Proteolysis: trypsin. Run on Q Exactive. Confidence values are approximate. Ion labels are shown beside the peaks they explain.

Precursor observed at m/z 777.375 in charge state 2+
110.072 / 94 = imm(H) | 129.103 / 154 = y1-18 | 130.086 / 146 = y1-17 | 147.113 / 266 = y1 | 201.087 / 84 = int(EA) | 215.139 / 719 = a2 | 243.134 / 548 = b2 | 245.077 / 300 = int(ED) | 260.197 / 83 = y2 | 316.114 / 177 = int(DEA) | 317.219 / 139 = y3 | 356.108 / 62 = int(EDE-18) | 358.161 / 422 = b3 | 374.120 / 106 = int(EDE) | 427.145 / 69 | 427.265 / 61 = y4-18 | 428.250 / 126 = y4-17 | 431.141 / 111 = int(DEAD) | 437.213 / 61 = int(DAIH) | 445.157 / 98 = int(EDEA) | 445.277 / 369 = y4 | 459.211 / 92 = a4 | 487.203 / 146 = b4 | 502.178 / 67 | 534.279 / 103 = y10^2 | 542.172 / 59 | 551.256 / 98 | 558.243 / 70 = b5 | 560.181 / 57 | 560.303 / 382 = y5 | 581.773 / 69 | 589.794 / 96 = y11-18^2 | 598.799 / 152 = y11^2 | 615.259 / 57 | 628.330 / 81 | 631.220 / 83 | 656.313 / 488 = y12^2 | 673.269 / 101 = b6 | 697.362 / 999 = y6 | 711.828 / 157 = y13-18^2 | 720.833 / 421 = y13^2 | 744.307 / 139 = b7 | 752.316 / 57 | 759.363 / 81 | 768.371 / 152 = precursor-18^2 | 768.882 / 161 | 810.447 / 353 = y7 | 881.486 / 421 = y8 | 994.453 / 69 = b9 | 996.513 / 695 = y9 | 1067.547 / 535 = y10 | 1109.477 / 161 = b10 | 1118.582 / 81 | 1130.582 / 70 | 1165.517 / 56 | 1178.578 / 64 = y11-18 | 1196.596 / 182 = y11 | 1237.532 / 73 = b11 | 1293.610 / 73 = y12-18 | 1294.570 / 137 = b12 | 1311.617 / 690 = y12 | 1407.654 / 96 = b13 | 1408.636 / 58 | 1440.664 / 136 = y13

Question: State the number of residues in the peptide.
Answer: Number of residues: 14.

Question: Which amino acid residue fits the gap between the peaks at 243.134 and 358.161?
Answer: A difference of 115.027 is observed; it matches aspartate (D), residue mass 115.027.

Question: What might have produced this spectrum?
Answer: IEDEADAIHDQGLK
How sure: 0.85
Runners-up: IEDEADALHDQGLK, probability 0.15

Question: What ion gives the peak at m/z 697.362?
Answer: The ion y6 accounts for m/z 697.362: the last 6 residues (HDQGLK), charge 1+.

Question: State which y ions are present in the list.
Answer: y1, y2, y3, y4, y5, y6, y7, y8, y9, y10, y11, y12 and y13.